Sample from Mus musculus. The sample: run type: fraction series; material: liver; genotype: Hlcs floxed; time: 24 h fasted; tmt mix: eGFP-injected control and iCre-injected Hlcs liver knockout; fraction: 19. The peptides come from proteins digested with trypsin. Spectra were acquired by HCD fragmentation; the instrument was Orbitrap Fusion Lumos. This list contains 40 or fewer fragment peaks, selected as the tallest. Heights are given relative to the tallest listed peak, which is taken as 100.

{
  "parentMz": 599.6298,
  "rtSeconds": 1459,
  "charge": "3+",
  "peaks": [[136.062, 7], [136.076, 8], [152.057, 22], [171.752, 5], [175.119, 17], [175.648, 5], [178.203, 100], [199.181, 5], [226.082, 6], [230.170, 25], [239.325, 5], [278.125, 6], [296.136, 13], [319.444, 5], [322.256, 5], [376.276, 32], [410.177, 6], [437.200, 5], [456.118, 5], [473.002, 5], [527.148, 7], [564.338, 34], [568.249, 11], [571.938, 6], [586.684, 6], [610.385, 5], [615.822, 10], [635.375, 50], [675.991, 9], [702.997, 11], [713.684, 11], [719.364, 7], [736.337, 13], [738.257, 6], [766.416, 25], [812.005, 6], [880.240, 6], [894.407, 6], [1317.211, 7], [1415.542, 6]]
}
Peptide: SAHGTNPASAHMAGMK(tmt) (confidence 99%)
Chemical formula: C71[13C]4H122N23[15N]O23S2
Precursor error: +0.8 ppm
Bond coverage: 8 of 15
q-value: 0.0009
Protein: Glycine dehydrogenase (decarboxylating), mitochondrial (Gldc, Q91W43)
Position in protein: 654-669
Interpreted peaks:
| m/z | ion |
|---|---|
| 230.170 | cleaved tag |
| 278.125 | b3-H2O |
| 296.136 | b3 |
| 376.276 | y1 |
| 410.177 | int. HGTN |
| 564.338 | y3 |
| 568.249 | b6 |
| 635.375 | y4 |
| 736.337 | b8 |
| 766.416 | y5 |
| 894.407 | b10 |